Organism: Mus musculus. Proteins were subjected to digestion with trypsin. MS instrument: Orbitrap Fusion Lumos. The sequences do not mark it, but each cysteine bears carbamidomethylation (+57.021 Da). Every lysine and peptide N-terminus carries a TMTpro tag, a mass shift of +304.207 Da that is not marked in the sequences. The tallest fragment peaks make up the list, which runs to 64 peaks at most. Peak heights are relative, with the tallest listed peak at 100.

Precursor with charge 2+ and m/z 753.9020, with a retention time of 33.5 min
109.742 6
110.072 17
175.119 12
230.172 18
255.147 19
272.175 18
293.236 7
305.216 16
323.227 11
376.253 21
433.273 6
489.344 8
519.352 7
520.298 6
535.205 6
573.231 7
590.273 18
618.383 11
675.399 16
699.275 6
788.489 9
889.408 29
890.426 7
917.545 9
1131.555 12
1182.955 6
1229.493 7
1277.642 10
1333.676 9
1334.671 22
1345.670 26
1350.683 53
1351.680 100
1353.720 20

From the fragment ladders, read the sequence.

Taking the precursor at m/z 753.9020 with its charge of 2+, we get a neutral mass of 1505.789 Da.

With water plus a proton (19.018) as the starting point, the y ladder from the C-terminus reads:
y1 175.119: +156.101 = R
y2 272.175: +97.056 = P
y? 590.273: +318.098 = residues not identified by this step
y? 889.408: +299.135 = residues not identified by this step
End of the y ladder to MH+: 617.39 = residues not identified by this step

b series, reading in from the N-terminus, initial value a proton (1.007):
b1 376.253: +375.246 = A with the terminal +304.21
b2 489.344: +113.091 = L/I
b3 618.383: +129.039 = E
b4 675.399: +57.016 = G
b5 788.489: +113.090 = L/I
b6 917.545: +129.056 = E

Together the steps give ALEGLE[318.098 Da]PR, with each open stretch written as its mass. L = Leu or Ile.

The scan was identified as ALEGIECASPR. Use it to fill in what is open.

C[Carbamidomethyl]AS weighs 318.100, for the gap of 318.098.
Its calculated mass is 1505.783 Da, and the precursor gives 1505.789.

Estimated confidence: very strong
Explained peaks:
y1 175.119
y2 272.175
y5 590.273
y8 889.408
y10 1131.555
b1 376.253
b2 489.344
b3 618.383
b4 675.399
b5 788.489
b6 917.545
y2-NH3 255.147
intact tag 305.216